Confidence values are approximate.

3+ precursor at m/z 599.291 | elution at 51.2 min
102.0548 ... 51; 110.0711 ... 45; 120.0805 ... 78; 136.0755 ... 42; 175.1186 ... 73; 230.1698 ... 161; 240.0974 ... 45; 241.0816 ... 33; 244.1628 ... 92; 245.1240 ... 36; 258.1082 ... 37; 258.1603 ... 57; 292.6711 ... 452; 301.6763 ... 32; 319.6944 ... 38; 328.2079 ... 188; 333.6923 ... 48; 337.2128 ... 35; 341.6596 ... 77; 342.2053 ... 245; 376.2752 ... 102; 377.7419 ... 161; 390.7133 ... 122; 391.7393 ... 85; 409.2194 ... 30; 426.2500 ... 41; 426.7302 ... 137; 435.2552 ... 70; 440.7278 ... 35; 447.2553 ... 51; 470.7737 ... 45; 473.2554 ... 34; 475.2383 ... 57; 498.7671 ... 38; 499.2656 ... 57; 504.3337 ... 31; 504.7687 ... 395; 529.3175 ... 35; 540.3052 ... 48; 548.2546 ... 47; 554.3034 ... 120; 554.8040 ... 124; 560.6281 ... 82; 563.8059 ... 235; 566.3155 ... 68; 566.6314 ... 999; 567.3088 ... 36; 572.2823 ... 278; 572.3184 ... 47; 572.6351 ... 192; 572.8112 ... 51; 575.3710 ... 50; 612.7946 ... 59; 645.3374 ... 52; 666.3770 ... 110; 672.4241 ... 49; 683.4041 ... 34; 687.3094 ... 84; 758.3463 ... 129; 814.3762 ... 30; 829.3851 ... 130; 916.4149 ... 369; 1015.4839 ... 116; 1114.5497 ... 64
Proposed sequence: (+229.16)-RES(+79.97)VVSAADYFSR
Confidence in the match: 0.99
Modified residues: a TMT 6/10/11-plex tag on the N-terminus and phosphorylation on S3
Calculated monoisotopic mass: 1794.8505 Da
Intensity explained: 60%
Cleavages seen: 10 of 12
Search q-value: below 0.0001
From protein: Leucine-rich repeat flightless-interacting protein 2 (Lrrfip2, A0A668KLE1)
Position in protein: 259-271
Taxon: Mus musculus
Labelled peaks: 102.0548 -> imm(E) | 120.0805 -> imm(F) | 136.0755 -> imm(Y) | 175.1186 -> y1 | 230.1698 -> cleaved tag | 245.1240 -> y2-17 | 258.1082 -> internal AAD | 258.1603 -> b2^2 | 292.6711 -> b3-98^2 | 341.6596 -> b3^2 | 342.2053 -> b4-98^2 | 391.7393 -> b5-98^2 | 409.2194 -> y3 | 435.2552 -> b6-98^2 | 440.7278 -> b5^2 | 470.7737 -> b7-98^2 | 475.2383 -> b6-18^2 | 563.8059 -> b9-98^2 | 566.6314 -> parent-98^3 | 572.2823 -> y4 | 612.7946 -> b9^2 | 645.3374 -> b10-98^2 | 683.4041 -> b4-98 | 687.3094 -> y5 | 758.3463 -> y6 | 829.3851 -> y7 | 916.4149 -> y8 | 1015.4839 -> y9 | 1114.5497 -> y10

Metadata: Sample source (organism): Mus musculus. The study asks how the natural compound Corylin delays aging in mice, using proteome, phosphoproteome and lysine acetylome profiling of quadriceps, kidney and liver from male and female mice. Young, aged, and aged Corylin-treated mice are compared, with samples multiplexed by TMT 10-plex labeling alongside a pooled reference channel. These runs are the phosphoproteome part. Conditions of this sample: strain: C57BL/6J; material: quadriceps muscle; extract: TiO2 phosphopeptide enrichment (acetyl-lysine flow-through); sex: female; mixed groups: young, aged, aged + Corylin, pooled reference. The peptides result from digestion with trypsin. MS used: Orbitrap Fusion Lumos.